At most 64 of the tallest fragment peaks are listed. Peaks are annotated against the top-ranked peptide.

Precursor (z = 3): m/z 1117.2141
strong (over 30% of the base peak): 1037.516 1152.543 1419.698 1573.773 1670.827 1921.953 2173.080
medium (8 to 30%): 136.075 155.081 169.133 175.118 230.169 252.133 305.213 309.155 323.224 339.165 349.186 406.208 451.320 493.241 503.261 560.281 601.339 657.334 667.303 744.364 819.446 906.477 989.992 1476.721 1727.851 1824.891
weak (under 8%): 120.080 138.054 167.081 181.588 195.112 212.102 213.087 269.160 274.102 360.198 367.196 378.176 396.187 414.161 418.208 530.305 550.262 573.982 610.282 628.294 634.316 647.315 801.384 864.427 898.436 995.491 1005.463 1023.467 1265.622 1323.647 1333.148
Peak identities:
  175.118 y_1 +R
  360.198 y_3 +GQ
  530.305 y_5 +GL
  601.339 y_6 +A
  819.446 y_8 +AF
  906.477 y_9 +S
  1037.516 y_10 +M
  1152.543 y_11 +D
  1265.622 y_12 +I
  1419.698 y_14 +PG
  1476.721 y_15 +G
  1573.773 y_16 +P
  1670.827 y_17 +P
  1727.851 y_18 +G
  864.427 y_18^2
  1824.891 y_19 +P
  1921.953 y_20 +P
  989.992 y_21^2 +G
  2173.080 y_23 +PP
  1333.148 y_29^2
  274.102 b_3 +SGE
  628.294 b_7
  1023.467 b_12
  414.161 b_5-18
  610.282 b_7-18
  667.303 b_8-18
  1005.463 b_12-18
  155.081 GP internal
  195.112 PP internal
  212.102 GPG internal
  252.133 GPP internal
  309.155 GPPG internal
  339.165 PPGS internal
  349.186 PGPP internal
  396.187 PGSPG internal
  406.208 PGPPG internal
  493.241 PPGSPG internal
  503.261 PGPPGP internal
  120.080 imm F
Potential peptides:
#1 SGETGPVGPPGSPGPPGPPGPPGPGIDMSAFAGLGQR, probability 0.99
Chemical formula: C147H225N41O47S | Precursor error: +0.2 ppm | Intensity explained: 80% | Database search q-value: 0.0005 | Protein match: Collagen alpha-1(II) chain (Col2a1, P28481) | Position in protein: 1193-1229 | Observed mass: 3348.620 Da

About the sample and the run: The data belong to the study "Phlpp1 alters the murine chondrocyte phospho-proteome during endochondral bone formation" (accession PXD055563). The sample material stems from Mus musculus. Digestion was done with trypsin. The instrument in this experiment was Orbitrap Fusion Lumos.